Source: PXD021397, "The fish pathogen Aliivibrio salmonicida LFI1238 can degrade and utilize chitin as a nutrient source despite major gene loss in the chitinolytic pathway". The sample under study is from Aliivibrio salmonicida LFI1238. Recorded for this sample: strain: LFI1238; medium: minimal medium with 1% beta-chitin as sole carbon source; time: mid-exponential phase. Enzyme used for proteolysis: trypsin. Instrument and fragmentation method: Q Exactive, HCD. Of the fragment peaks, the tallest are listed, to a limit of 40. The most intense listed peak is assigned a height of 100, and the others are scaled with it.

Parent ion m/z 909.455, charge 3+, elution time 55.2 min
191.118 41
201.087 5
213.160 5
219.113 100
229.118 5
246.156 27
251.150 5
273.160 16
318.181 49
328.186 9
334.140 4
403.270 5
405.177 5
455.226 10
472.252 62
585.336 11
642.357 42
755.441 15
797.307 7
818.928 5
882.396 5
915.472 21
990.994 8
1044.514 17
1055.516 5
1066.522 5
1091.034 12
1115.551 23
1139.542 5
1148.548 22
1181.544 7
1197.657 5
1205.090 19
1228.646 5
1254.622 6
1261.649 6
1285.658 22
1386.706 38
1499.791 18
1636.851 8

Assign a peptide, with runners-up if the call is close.
FAVIDAESGAEHLTGLAEC[+57.0215]LGLPEAR
Chance of being right: 0.99

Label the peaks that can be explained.
a2+ = 191.118, internal-AE = 201.087, internal-VI = 213.160, b2+ = 219.113, internal-ID = 229.118, y2+ = 246.156, internal-HL = 251.150, b3+ = 318.181, internal-VID = 328.186, y4-NH3+ = 455.226, y4+ = 472.252, y5+ = 585.336, y6+ = 642.357, y7+ = 755.441, y15++ = 818.928, y8+ = 915.472, y19++ = 990.994, y9+ = 1044.514, y20++ = 1055.516, y21++ = 1091.034, y10+ = 1115.551, y22-H2O++ = 1139.542, y22++ = 1148.548, y23++ = 1205.090, y11+ = 1228.646, y24++ = 1254.622, y12+ = 1285.658, y13+ = 1386.706, y14+ = 1499.791, y15+ = 1636.851

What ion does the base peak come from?
Assignment for m/z 219.113: b2+, i.e. the first 2 residues (FA), charge 1+.

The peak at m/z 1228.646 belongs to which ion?
m/z 1228.646 = y11+; the last 11 residues (LAECLGLPEAR), charge 1+.

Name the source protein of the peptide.
Acetate kinase (ackA, B6EI59), residues 17 to 42.

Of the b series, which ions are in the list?
b2 and b3.